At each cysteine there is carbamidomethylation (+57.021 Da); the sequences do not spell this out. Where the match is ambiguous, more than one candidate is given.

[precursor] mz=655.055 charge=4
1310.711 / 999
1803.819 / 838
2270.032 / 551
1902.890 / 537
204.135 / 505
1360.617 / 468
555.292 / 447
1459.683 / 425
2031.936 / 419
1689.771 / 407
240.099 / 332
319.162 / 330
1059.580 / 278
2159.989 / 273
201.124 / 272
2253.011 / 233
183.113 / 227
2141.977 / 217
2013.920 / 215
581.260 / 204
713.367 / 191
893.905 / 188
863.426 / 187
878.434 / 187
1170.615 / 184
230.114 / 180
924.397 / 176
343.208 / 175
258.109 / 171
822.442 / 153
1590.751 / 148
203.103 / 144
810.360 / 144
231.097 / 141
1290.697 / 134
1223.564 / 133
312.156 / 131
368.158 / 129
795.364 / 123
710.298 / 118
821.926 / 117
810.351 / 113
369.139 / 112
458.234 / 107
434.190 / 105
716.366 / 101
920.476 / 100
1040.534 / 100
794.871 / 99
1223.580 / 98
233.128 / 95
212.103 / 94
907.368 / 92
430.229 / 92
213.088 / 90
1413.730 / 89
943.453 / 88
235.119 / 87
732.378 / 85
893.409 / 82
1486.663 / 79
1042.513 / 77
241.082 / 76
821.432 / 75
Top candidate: VTEQQEVNTEVHREEVEFDDGK (near certain)
Theoretical neutral mass: 2616.1940 Da | Share of listed intensity explained: 58% | Backbone bonds with an ion: 15 of 21 | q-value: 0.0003 | Source protein: PRC-barrel domain protein (SRIMR7_11620, A0ABY3YY85) | Measured neutral mass: 2616.191 Da | Order not fixed by the main ion series: V1-T2, E3-Q4, R13-V16, G21-K22
Assigned peaks:
183.113	b2-H2O
201.124	b2
203.103	internal TE-CO
204.135	y2
213.088	internal TE-H2O
230.114	internal EQ-CO
231.097	internal TE
240.099	internal EQ-H2O
258.109	internal EQ
312.156	b3-H2O
319.162	y3
434.190	y4
581.260	y5
710.298	y6
794.871	y13^2
893.409	y15-H2O^2
893.905	y15-NH3^2
1223.564	y10
1360.617	y11
1459.683	y12
1689.771	y14
1803.819	y15
1902.890	y16
2013.920	y17-H2O
2031.936	y17
2141.977	y18-H2O
2159.989	y18
2270.032	y19-H2O

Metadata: Sample from Streptomyces rimosus subsp. rimosus. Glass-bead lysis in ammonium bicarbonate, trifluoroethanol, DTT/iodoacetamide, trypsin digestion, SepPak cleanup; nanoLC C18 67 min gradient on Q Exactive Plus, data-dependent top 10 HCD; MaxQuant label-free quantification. Recorded for this sample: material: cells. The peptides result from digestion with trypsin. Note that fragments of known charge are reported as if singly charged.